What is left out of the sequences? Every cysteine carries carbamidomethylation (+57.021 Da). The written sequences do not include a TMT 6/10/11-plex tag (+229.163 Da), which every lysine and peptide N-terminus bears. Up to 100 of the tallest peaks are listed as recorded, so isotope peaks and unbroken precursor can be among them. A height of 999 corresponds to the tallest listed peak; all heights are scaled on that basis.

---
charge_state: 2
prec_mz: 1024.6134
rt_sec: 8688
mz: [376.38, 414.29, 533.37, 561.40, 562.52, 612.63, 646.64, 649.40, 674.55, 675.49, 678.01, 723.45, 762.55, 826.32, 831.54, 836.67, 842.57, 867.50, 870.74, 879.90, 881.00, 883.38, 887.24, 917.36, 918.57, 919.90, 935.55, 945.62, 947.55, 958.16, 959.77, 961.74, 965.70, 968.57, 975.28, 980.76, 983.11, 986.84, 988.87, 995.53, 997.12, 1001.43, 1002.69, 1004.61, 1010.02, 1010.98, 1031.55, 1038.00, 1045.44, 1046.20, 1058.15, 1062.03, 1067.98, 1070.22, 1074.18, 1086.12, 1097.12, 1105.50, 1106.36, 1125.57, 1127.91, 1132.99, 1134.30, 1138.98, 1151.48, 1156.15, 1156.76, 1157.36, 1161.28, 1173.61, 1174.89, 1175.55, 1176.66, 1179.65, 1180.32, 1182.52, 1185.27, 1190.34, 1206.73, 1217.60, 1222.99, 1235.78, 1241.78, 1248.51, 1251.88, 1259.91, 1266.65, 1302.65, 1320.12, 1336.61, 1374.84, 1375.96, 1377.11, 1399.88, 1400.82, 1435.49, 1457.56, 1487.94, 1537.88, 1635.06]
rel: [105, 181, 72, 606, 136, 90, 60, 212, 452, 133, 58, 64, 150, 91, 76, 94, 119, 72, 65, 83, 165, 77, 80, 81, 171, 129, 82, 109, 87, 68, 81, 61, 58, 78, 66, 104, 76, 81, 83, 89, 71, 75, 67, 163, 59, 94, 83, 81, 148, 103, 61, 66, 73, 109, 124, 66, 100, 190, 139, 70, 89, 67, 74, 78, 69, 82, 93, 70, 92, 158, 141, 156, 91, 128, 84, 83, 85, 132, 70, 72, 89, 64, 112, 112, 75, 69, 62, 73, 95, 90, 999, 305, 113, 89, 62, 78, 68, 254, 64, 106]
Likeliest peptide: ALFLPATTEILSWK, high
Modified residues: only the fixed ones; Precursor error: -0.0 ppm; Share of listed intensity explained: 37%; Protein match: Microtubule-actin cross-linking factor 1, isoforms 1/2/3/4/5 (MACF1, Q9UPN3); Position in protein: 1893-1906; Taxon: Homo sapiens; Stretches of unproven order: A1-L2, P5-A6, S12-W13
Peaks accounted for:
y1	376.38
y3	649.40
y4	762.55
y6	1004.61
y8	1206.73
y10	1374.84
y11	1487.94
y12	1635.06
b2	414.29
b3	561.40
b4	674.55
b6	842.57
b9	1173.61
b11	1399.88
a3	533.37
b4 13C	675.49
y10 13C	1375.96
b11 13C	1400.82

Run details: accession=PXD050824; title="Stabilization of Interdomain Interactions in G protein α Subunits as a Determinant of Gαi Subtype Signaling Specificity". The sample was prepared from Homo sapiens. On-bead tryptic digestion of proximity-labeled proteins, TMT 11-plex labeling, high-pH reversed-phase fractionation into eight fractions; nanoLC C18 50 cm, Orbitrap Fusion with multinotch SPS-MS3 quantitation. Protease for the digest: trypsin. Recorded with CID fragmentation (instrument: Orbitrap Fusion). The fragment scans are low resolution (about ±0.5 m/z).